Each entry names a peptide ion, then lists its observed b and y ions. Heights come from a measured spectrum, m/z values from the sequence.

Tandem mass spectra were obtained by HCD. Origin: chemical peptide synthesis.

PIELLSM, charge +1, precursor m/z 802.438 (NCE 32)
150.058,"3" y1
211.144,"34" b2
237.090,"6" y2
340.187,"100" b3
453.271,"87" b4
566.355,"15" b5
653.387,"5" b6

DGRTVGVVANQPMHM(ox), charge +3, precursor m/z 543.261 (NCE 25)
166.053,"19" y1
266.106,"9" y4++
303.112,"17" y2
343.185,"12" b7++
387.157,"5" y6++
392.719,"22" b8++
422.676,"4" y7++
428.238,"13" b9++
430.204,"2" b4
434.153,"4" y3
472.210,"3" y8++
485.259,"11" b10++
529.273,"5" b5
531.205,"81" y4
549.289,"12" b11++
586.294,"16" b6
659.264,"4" y5
685.363,"100" b7
773.307,"23" y6
784.431,"42" b8
844.344,"20" y7
855.468,"20" b9
943.412,"3" y8
969.511,"5" b10
1097.570,"2" b11

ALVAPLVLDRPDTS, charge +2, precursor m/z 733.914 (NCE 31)
185.128,"57" b2
207.098,"1" y2
284.197,"81" b3
355.234,"17" b4
419.177,"3" y4
452.287,"2" b5
556.801,"41" y10++
565.371,"3" b6
575.278,"12" y5
592.320,"8" y11++
664.439,"2" b7
681.393,"44" b13++
690.305,"15" y6
803.389,"32" y7
902.458,"30" y8
1015.542,"10" y9
1048.651,"2" b10
1112.595,"100" y10
1183.632,"22" y11
1282.700,"8" y12

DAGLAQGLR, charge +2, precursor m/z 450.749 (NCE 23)
175.119,"3" y1
187.071,"24" b2
244.093,"41" b3
272.664,"3" y5++
288.203,"1" y2
345.224,"15" y3
357.177,"20" b4
357.716,"10" y7++
393.235,"3" y8++
428.214,"8" b5
473.283,"29" y4
544.320,"100" y5
556.273,"2" b6
657.404,"13" y6
714.426,"55" y7

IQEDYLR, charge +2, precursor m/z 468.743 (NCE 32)
175.119,"26" y1
242.150,"19" b2
288.203,"12" y2
371.193,"1" b3
412.201,"2" y6++
451.266,"35" y3
566.293,"26" y4
695.336,"100" y5
823.394,"48" y6

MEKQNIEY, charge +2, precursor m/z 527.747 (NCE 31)
182.081,"100" y1
261.090,"26" b2
311.124,"7" y2
316.147,"18" b5++
372.689,"10" b6++
517.244,"20" b4
631.287,"70" b5
744.371,"44" b6
794.404,"38" y6
873.413,"21" b7
923.447,"24" y7